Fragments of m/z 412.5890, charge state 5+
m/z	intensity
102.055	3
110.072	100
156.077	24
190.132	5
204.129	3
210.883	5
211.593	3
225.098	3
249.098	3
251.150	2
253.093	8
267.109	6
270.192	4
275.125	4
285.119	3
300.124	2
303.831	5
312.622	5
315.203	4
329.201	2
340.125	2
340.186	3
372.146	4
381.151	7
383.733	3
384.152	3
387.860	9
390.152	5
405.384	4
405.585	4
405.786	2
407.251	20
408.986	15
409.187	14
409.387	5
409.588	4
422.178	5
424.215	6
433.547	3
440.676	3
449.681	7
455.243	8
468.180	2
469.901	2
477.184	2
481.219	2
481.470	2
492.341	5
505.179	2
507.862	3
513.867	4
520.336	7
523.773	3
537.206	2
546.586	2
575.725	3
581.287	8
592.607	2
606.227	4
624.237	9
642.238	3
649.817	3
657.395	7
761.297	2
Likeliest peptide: RIHIHHDHDHHSDHEH [near certain]
Modifications: none; Calculated mass: 2057.9065 Da; Error: +1.0 ppm; Intensity explained: 86%; Backbone bonds with an ion: 13 of 15; From protein: Zinc transporter ZIP6 (SLC39A6, Q13433); Location: 89-104; Organism: Homo sapiens; Stretches of unproven order: R1-I2, H6-D7
Peak assignments:
156.077  y1
285.119  y2
422.178  y3
211.593  y3^2
537.206  y4
624.237  y5
312.622  y5^2
761.297  y6
381.151  y6^2
449.681  y7^2
300.124  y7^3
575.725  y9^2
384.152  y9^3
468.180  y11^3
513.867  y12^3
270.192  b2
407.251  b3
204.129  b3^2
520.336  b4
657.395  b5
329.201  b5^2
455.243  b7^2
303.831  b7^3
523.773  b8^2
581.287  b9^2
387.860  b9^3
649.817  b10^2
433.547  b10^3
546.586  b13^3
267.109  y2-H2O
606.227  y5-H2O
372.146  y6-H2O^2
440.676  y7-H2O^2
492.341  a4
408.986  parent-H2O^5
409.187  parent-NH3^5
225.098  int(HS)
251.150  int(IH)
253.093  int(HD)
275.125  int(HH)
340.125  int(HSD)
390.152  int(HHD)
477.184  int(DHHS)
505.179  int(HDHD)
102.055  immonium E
110.072  immonium H
409.387  parent-NH3^5 iso1
409.588  parent-NH3^5 iso2

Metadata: The sample material stems from Homo sapiens. Recorded for this sample: strain: U2OS; material: cells; method: Q Exactive HF; fraction: F1. Which fragmentation method? HCD.